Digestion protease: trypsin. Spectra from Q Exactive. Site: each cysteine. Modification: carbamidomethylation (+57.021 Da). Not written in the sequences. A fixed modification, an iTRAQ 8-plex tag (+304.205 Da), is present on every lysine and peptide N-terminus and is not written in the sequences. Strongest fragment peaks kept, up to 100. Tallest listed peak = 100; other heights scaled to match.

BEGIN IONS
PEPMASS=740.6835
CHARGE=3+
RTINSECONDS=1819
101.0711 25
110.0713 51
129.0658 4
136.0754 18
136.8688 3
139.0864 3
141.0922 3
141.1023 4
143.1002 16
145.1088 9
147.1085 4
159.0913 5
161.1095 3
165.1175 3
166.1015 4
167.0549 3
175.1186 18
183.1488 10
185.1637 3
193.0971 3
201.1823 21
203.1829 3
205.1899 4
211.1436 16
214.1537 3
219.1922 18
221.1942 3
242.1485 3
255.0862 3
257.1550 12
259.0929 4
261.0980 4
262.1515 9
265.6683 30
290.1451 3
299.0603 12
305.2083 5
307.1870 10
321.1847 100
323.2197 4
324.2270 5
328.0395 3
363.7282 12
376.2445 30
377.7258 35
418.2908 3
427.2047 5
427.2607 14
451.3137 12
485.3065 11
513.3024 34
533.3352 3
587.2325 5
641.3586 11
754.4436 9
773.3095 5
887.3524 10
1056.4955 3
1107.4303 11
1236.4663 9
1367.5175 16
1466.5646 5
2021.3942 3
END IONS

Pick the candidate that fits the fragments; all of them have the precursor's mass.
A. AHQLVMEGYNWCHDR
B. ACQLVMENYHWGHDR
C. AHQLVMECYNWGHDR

Answer: A (AHQLVMEGYNWCHDR). b and y ions matched to peaks: 17 for A, 4 for B and 14 for C.

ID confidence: 99%
Ion assignments: 101.0711 is Imm-Q; 110.0713 is Imm-H; 136.0754 is Imm-Y; 159.0913 is Imm-W; 175.1186 is y1; 214.1537 is int QL-CO; 242.1485 is int QL; 257.1550 is b2^2; 290.1451 is y2; 305.2083 is whole tag; 321.1847 is b3^2; 376.2445 is b1; 377.7258 is b4^2; 427.2047 is y3; 427.2607 is b5^2; 485.3065 is a2; 513.3024 is b2; 587.2325 is y4; 641.3586 is b3; 754.4436 is b4; 773.3095 is y5; 887.3524 is y6; 1107.4303 is y8; 1236.4663 is y9; 1367.5175 is y10; 1466.5646 is y11